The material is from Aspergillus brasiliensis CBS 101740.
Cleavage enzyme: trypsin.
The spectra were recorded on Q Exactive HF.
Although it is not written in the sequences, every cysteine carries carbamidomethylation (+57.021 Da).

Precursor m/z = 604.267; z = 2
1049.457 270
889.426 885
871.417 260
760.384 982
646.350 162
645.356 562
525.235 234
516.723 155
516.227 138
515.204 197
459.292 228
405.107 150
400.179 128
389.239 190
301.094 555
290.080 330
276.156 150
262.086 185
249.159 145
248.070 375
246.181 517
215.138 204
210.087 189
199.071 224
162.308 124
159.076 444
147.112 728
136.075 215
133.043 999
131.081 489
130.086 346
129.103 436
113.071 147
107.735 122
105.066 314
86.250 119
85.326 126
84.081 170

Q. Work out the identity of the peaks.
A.
y1 +K	147.112
y2 +V	246.181
y4 +NV	459.292
y6 +GE	645.356
y7 +D	760.384
y8 +E	889.426
y9 +C	1049.457
y9++	525.235
b2 +AS	159.076
y1-H2O	129.103
y1-NH3	130.086
y8-H2O	871.417
y9-H2O++	516.227
y9-NH3++	516.723
b3-H2O	301.094
a2	131.081
SC internal	248.070
CE-CO internal	262.086
CE internal	290.080
GENV internal	400.179
CED internal	405.107
imm(K-NH3)	84.081
imm(C(cam))	133.043

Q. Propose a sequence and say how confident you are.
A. ASCEDGENVVK
Reliability: 99%